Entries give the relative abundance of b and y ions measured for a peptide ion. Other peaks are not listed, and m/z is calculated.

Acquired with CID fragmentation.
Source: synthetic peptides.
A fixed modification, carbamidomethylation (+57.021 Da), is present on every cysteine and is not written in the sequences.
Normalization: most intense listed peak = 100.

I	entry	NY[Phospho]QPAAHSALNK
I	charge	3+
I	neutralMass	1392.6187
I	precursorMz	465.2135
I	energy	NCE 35
#mz Height Ion
147.113 2 y1
261.156 2 y2
335.188 5 y6++
358.080 40 b2
370.706 5 y7++
374.240 3 y3
406.225 3 y8++
431.666 8 b7++
445.277 7 y4
454.751 100 y9++
486.138 12 b3
510.700 79 b9++
518.780 28 y10++
532.309 8 y5
567.242 3 b10++
583.191 1 b4
624.264 6 b11++
640.295 61 y11++
654.228 2 b5
669.368 2 y6
725.265 1 b6
740.405 2 y7
908.495 2 y9

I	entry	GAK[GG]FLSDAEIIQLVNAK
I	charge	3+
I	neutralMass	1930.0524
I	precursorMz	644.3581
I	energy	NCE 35
#mz Height Ion
218.150 5 y2
316.182 2 b5++
332.193 43 y3
336.706 2 y6++
359.698 1 b6++
371.204 8 b3
393.248 12 y7++
417.211 2 b7++
431.261 42 y4
449.790 6 y8++
452.730 3 b8++
514.311 14 y9++
517.251 10 b9++
518.272 7 b4
544.345 33 y5
549.830 6 y10++
573.793 42 b10++
607.343 9 y11++
630.335 36 b11++
631.356 39 b5
650.859 1 y12++
672.404 40 y6
694.364 22 b12++
707.401 4 y13++
718.388 8 b6
750.906 80 b13++
780.935 5 y14++
785.488 26 y7
800.441 100 b14++
833.415 6 b7
857.462 29 b15++
892.981 22 b16++
898.572 7 y8
902.004 5 y15++
904.452 6 b8
937.523 2 y16++
1027.615 3 y9
1033.495 15 b9
1146.579 16 b10
1259.663 5 b11

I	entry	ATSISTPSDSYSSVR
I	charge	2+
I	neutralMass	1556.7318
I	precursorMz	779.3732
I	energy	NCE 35
#mz Height Ion
361.219 2 y3
373.208 4 b4
448.251 3 y4
460.240 3 b5
499.233 3 y9++
561.288 6 b6
611.315 2 y5
649.815 3 y12++
693.331 7 y13++
698.347 4 y6
743.855 2 y14++
813.374 2 y7
860.400 1 b9
900.406 3 y8
997.458 100 y9
1098.506 21 y10
1185.538 30 y11
1298.622 2 y12

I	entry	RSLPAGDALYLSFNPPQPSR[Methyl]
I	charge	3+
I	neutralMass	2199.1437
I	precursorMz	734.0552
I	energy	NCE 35
#mz Height Ion
299.669 3 y5++
348.195 33 y6++
349.185 14 b7++
357.224 3 b3
373.219 28 y3
405.217 8 y7++
441.246 3 b9++
478.751 4 y8++
501.278 2 y4
522.777 11 b10++
525.314 1 b5
579.319 14 b11++
598.331 16 y5
622.835 24 b12++
660.341 4 y11++
695.383 100 y6
696.370 52 b13++
697.363 12 b7
716.883 6 y12++
752.401 1 y13++
753.391 53 b14++
768.400 4 b8
801.917 18 b15++
809.426 31 y7
850.444 1 b16++
881.484 10 b9
914.473 58 b17++
922.471 2 y17++
956.495 8 y8
962.999 2 b18++
979.013 1 y18++
1006.515 5 b19++
1043.527 9 y9
1044.547 17 b10
1156.611 2 y10
1157.631 10 b11
1244.663 6 b12
1391.732 4 b13
1505.775 11 b14

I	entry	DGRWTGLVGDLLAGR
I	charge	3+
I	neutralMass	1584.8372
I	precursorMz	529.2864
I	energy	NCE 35
#mz Height Ion
173.056 3 b2
175.119 5 y1
232.140 30 y2
265.176 2 y5++
303.178 68 y3
322.690 2 y6++
329.157 1 b3
337.156 3 b6++
351.201 4 y7++
393.698 24 b7++
400.735 33 y8++
416.262 73 y4
443.233 72 b8++
457.277 9 y9++
471.743 34 b9++
485.788 10 y10++
515.236 15 b4
536.311 1 y11++
585.799 61 b11++
616.284 3 b5
629.351 7 y12++
642.341 100 b12++
644.373 24 y6
673.305 5 b6
677.859 42 b13++
701.394 88 y7
706.370 11 b14++
707.402 3 y13++
735.912 1 y14++
786.389 41 b7
800.462 10 y8
885.458 8 b8
942.479 2 b9
1057.506 4 b10
1170.590 2 b11